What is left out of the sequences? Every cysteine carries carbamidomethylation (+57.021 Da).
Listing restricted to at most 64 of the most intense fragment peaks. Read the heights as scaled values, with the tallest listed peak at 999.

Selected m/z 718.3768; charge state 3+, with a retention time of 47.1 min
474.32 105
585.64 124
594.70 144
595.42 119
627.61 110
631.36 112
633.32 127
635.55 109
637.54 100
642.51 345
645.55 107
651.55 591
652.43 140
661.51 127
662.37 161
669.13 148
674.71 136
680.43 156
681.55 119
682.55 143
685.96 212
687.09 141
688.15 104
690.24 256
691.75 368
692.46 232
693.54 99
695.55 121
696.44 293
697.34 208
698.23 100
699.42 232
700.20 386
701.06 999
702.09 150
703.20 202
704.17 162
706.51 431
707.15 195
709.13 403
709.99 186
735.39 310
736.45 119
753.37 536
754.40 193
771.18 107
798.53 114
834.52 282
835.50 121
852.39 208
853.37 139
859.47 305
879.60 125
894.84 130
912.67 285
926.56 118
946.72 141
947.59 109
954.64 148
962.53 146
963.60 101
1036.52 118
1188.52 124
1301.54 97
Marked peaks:
595.42: y5
696.44: y6 +T
753.37: y7 +G
852.39: y8 +V
699.42: y13++
1188.52: b11
594.70: b11++
1301.54: b12 +L
651.55: b12++
701.06: b13++ +V
912.67: b17++
735.39: y7-H2O
642.51: b12-H2O++
691.75: b13-H2O++
736.45: y7-H2O iso1
754.40: y7 iso1
853.37: y8 iso1
Proposed sequence: SISFHPSGDFILVGTQHPTL [90%]
Mods: none | Formula: C99H149N25O29 | Calculated mass: 2152.0953 Da | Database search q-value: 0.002 | Observed mass: 2152.109 Da | Specificity: one end was not made by the enzyme | Order not fixed by the main ion series: S1-S7, G8-I11, Q16-H17, P18-L20

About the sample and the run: Experimental condition: run type: standard; material: synthetic tryptic peptide pool. Fragmentation: CID; instrument: Orbitrap Fusion ETD. MS2 resolution: low (0.5 m/z tolerance). These are synthetic peptides, not a digest.